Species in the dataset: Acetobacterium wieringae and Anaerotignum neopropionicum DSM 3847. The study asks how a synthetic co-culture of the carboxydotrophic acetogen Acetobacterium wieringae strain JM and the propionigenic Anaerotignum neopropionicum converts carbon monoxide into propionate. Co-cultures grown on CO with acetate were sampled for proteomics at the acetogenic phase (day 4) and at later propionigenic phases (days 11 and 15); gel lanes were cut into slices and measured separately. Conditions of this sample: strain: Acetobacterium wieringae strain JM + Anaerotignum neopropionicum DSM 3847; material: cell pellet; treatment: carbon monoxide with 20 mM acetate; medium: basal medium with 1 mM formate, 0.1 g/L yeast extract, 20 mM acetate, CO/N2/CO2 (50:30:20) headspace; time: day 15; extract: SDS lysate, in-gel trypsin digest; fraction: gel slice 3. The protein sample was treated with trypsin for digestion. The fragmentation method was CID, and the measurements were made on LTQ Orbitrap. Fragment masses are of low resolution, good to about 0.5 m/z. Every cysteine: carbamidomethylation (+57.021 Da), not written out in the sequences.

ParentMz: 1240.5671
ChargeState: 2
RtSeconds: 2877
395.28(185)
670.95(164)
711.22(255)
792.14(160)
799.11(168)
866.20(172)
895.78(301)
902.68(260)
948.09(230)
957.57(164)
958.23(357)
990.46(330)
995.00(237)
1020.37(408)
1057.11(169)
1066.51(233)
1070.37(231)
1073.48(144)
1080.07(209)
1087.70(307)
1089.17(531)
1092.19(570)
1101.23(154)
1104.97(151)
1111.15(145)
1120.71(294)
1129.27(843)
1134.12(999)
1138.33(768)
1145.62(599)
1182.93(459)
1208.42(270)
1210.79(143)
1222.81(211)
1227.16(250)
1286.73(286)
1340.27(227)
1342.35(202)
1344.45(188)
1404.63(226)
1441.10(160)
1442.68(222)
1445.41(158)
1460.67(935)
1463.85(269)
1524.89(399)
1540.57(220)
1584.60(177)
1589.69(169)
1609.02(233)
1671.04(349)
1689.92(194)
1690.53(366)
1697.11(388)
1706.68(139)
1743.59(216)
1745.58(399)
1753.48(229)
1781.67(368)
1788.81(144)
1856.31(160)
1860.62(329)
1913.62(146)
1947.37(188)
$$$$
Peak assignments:
1460.67  b15+
1020.37  y9+
990.46  b10+
1860.62  b19+
1442.68  b15-H2O+
1589.69  b16+
792.14  y7+
Top candidate: TAGEASQDTEGAQTIEVTAANMVW
Certainty: low, 60%
Alternatives: none in contention